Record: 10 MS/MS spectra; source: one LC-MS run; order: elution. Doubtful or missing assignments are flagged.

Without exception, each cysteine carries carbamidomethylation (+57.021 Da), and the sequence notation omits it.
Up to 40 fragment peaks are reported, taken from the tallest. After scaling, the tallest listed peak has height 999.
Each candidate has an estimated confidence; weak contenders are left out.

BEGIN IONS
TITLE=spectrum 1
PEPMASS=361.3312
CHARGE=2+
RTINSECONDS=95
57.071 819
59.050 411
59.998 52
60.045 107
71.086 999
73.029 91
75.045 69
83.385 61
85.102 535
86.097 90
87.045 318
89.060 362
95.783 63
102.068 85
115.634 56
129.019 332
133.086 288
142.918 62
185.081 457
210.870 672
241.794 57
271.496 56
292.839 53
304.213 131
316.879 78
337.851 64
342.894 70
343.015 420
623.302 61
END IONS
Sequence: unassigned

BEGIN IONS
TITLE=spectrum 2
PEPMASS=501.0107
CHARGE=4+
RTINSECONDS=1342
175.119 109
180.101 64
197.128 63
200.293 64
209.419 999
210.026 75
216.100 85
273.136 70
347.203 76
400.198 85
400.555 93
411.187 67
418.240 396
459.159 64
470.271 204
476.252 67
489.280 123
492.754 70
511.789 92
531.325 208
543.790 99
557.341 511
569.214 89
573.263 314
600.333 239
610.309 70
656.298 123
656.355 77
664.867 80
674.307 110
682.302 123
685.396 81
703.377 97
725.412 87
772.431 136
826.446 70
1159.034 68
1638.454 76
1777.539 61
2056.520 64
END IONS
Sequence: DRETATQIM(+15.99)LTVHREGK - almost certain
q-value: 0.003
Taxon: Cupriavidus necator
Annotated peaks: [(573.263, "b5+"), (600.333, "y10++"), (470.271, "y8++"), (489.280, "y4+"), (656.298, "b6-H2O+"), (674.307, "b6+"), (543.790, "y9++"), (400.555, "y10+++"), (511.789, "y9-CH4SO++"), (725.412, "y6+"), (826.446, "y7+")]

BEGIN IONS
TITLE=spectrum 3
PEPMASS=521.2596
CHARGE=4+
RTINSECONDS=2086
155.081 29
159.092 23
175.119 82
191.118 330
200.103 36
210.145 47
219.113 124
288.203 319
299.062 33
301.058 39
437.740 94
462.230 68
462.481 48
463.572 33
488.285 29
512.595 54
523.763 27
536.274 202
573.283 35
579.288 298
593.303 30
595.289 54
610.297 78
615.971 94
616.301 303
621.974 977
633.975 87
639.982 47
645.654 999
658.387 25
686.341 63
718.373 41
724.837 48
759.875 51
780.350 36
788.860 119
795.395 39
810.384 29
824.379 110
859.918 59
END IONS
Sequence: FAQEAFWRGDRTEAELR - almost certain
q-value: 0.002
Taxon: Cupriavidus necator
Annotated peaks: [(645.654, "y16+++"), (621.974, "y15+++"), (191.118, "a2+"), (288.203, "y2+"), (579.288, "y14+++"), (536.274, "y13+++"), (219.113, "b2+"), (788.860, "b13-H2O++"), (824.379, "b14-H2O++"), (437.740, "y7++"), (175.119, "y1+"), (686.341, "y11-NH3++"), (859.918, "y14-NH3++"), (512.595, "y12+++"), (759.875, "y12-NH3++"), (724.837, "b12-NH3++"), (718.373, "y6+"), (795.395, "y13-NH3++"), (200.103, "internal AQ"), (463.572, "y11+++"), (593.303, "y10-NH3++"), (488.285, "y4+"), (523.763, "y9++"), (159.092, "Imm-W")]

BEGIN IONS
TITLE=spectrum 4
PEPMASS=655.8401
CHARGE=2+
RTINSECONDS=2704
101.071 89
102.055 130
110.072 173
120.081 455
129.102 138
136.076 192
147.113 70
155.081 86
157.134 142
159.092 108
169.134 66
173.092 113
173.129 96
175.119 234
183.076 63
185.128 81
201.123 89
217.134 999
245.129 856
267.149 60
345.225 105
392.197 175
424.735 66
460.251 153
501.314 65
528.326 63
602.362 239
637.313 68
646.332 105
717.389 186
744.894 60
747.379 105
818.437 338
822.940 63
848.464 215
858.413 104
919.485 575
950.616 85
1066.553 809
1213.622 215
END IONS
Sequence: VTFDPSVINYR - about even
Annotated peaks: [(120.081, "Imm-F"), (175.119, "y1+"), (848.464, "y7+"), (136.076, "Imm-Y"), (173.129, "a2+"), (201.123, "b2+"), (424.735, "y7++")]

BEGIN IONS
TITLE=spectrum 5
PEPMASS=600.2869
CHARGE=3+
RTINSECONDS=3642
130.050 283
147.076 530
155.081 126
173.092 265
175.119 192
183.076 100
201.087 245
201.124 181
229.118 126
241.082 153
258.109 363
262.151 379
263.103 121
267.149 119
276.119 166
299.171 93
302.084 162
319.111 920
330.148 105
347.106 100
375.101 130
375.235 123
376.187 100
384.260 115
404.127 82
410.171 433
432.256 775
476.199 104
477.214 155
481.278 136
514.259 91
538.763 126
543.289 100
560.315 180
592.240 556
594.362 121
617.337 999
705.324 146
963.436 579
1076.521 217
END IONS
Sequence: not identified

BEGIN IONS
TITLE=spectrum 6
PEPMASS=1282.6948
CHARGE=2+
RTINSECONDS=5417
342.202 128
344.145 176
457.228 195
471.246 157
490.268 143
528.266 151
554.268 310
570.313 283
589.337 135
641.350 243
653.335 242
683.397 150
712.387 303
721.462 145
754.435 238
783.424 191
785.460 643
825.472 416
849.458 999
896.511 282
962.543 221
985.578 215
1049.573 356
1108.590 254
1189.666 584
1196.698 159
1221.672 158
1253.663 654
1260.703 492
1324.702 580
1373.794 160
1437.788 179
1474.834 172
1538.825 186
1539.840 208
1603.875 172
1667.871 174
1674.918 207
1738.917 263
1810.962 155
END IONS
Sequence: unknown

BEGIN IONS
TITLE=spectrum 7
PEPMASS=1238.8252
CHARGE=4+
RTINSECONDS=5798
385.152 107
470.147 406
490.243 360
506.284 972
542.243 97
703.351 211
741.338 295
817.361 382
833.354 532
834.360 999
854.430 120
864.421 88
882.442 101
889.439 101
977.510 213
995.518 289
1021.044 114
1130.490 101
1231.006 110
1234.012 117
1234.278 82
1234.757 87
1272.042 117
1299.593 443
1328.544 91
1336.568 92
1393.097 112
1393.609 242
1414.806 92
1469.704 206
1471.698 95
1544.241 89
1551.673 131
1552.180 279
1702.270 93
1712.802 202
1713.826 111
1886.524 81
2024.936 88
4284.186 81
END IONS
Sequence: unassigned

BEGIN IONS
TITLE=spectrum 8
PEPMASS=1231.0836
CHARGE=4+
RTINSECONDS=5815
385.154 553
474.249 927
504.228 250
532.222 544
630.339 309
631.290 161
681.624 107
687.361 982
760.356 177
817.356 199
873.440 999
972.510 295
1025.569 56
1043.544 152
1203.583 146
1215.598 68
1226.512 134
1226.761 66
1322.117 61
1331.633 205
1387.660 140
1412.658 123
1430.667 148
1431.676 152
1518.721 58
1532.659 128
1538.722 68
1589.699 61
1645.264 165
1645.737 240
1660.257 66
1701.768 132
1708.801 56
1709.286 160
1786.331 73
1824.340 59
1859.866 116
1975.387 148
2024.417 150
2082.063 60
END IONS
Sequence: none found

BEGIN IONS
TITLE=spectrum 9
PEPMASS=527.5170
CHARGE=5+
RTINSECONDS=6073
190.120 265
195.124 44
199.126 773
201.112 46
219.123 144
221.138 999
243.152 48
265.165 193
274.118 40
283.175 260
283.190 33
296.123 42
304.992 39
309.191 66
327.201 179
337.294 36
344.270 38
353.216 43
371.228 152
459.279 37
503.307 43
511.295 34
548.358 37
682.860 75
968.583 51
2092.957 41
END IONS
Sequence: no confident match

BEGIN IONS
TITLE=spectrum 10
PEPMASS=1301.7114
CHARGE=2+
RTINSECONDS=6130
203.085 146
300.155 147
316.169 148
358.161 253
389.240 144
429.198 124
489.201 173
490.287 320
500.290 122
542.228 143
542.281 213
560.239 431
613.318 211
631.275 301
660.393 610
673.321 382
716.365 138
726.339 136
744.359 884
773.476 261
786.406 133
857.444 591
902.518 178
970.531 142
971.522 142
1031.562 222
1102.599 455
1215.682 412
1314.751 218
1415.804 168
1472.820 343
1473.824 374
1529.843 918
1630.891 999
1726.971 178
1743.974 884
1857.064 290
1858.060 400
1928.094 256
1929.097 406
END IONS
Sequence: unassigned
Seems to contain ions of: AMLEDIAILTGGTVIAEEIGLTLEK/2 at m/z 1300.71, with b2+ 203.085, b3+ 316.169, y3+ 389.240, y4+ 490.287, b5+ 560.239, y6+ 660.393, b6+ 673.321, b7+ 744.359, y7+ 773.476, b8+ 857.444, y8+ 902.518, b9+ 970.531, y9+ 1031.562, y10+ 1102.599, y11+ 1215.682, y12+ 1314.751, y13+ 1415.804, y14+ 1472.820, y15+ 1529.843, y16+ 1630.891, y17+ 1743.974, y18+ 1857.064, y19+ 1928.094

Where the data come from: This one is from Cupriavidus necator H16. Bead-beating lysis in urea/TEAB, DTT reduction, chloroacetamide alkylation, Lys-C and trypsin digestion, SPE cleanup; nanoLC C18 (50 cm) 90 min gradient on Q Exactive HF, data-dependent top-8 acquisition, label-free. The proteins had been digested by trypsin. The peptide ions were fragmented by HCD; the mass spectrometer was Q Exactive HF.